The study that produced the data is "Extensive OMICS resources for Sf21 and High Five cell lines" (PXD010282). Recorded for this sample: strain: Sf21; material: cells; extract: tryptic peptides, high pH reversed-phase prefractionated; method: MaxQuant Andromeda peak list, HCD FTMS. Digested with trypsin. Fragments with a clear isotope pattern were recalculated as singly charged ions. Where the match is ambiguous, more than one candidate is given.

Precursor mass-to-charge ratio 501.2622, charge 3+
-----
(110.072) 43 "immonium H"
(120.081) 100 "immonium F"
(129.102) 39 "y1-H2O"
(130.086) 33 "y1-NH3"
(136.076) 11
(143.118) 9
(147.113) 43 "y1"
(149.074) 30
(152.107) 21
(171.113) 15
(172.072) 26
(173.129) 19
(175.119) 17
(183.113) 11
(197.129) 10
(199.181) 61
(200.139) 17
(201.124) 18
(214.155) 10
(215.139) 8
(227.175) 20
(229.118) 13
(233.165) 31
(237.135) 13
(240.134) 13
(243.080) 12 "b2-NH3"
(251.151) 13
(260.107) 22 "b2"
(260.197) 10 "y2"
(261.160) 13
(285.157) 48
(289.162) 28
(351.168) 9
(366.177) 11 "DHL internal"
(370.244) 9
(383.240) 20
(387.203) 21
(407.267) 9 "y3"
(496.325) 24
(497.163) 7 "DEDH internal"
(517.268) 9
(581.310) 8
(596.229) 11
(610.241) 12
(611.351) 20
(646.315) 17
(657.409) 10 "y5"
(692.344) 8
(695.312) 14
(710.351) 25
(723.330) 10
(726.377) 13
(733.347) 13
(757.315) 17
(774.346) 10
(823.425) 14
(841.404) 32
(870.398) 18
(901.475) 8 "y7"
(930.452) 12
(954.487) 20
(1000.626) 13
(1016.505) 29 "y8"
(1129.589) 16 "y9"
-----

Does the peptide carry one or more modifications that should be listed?
No modification to report.

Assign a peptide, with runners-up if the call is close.
MQLLDEDHLFIK
Assignment confidence: high

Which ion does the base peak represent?
m/z 120.081, ion immonium F, the immonium ion of phenylalanine.

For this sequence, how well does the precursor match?
m/z (calc) = 501.2622; error = +0.1 ppm.